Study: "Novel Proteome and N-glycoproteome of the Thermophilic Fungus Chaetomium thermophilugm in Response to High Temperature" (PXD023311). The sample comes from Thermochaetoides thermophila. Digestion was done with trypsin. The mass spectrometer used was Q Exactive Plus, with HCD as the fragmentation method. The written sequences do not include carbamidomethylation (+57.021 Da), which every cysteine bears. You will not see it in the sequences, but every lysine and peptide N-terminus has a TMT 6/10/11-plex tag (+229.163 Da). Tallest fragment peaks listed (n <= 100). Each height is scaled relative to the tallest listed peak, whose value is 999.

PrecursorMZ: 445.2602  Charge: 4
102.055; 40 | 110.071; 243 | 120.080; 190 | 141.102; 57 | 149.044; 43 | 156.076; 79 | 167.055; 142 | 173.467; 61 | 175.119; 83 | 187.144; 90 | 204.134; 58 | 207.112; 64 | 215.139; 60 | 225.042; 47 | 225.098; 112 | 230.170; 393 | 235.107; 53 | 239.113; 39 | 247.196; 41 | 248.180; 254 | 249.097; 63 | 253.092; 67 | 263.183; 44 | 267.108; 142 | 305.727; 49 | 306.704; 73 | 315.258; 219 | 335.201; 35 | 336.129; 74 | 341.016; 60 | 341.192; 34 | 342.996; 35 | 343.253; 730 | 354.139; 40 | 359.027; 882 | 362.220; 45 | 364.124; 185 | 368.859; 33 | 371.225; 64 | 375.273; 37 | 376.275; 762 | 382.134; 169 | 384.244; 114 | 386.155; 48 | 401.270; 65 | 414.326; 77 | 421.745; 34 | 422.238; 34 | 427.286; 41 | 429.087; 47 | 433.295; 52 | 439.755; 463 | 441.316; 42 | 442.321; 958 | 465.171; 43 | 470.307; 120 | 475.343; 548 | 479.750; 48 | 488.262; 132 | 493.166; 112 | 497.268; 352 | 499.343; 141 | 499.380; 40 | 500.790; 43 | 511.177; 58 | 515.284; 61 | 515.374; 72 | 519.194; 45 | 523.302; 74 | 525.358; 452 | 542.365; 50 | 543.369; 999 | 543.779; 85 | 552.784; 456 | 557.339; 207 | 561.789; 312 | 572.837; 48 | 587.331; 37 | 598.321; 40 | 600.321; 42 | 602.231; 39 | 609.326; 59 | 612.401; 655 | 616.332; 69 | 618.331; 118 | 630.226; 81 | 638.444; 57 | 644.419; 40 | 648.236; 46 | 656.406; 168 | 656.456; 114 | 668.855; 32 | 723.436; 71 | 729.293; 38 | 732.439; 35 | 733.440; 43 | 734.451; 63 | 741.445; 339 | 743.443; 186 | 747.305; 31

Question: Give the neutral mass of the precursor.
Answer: With 1.00728 as the proton mass, (m/z − 1.00728) × 4 = 1777.012 Da.

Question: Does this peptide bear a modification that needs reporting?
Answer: Yes, list deamidation on N6.

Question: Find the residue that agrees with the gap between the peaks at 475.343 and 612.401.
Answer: A gap of 137.058 fits histidine (H), residue mass 137.059.

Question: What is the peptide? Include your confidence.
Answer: IVTLEN(deam)HEHVK
ID confidence: 98%
Close rivals: nothing close

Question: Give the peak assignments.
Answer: imm. E = 102.055 | imm. H = 110.071 | int. TL-CO = 187.144 | int. TL = 215.139 | int. N(deam)H-CO = 225.098 | whole tag = 230.170 | int. HE-CO = 239.113 | int. HE-H2O = 249.097 | int. N(deam)H = 253.092 | int. HE = 267.108 | y3^2 = 306.704 | a1 = 315.258 | b1 = 343.253 | y4-H2O^2 = 362.220 | int. EN(deam)H-H2O = 364.124 | y4^2 = 371.225 | y1 = 376.275 | int. EN(deam)H = 382.134 | a2 = 414.326 | y5^2 = 439.755 | b2 = 442.321 | y2 = 475.343 | y6-H2O^2 = 488.262 | y6^2 = 497.268 | int. EN(deam)HE = 511.177 | a3 = 515.374 | int. N(deam)HEH = 519.194 | b3-H2O = 525.358 | b3 = 543.369 | y7-H2O^2 = 552.784 | y7^2 = 561.789 | y8-H2O^2 = 609.326 | y3 = 612.401 | y8^2 = 618.331 | b4-H2O = 638.444 | b4 = 656.456 | y9^2 = 668.855 | y4-H2O = 723.436 | y4 = 741.445

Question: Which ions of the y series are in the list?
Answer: y1, y2, y3, y4, y5, y6, y7, y8 and y9.

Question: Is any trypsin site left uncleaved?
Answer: No, none.

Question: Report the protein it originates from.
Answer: Inhibitor I9 domain-containing protein (CTHT_0030080, G0S3P0, Chaetomium thermophilum), residues 50 to 60.

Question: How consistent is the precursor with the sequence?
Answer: The m/z should be 445.2608 in theory, so the error is -1.3 ppm.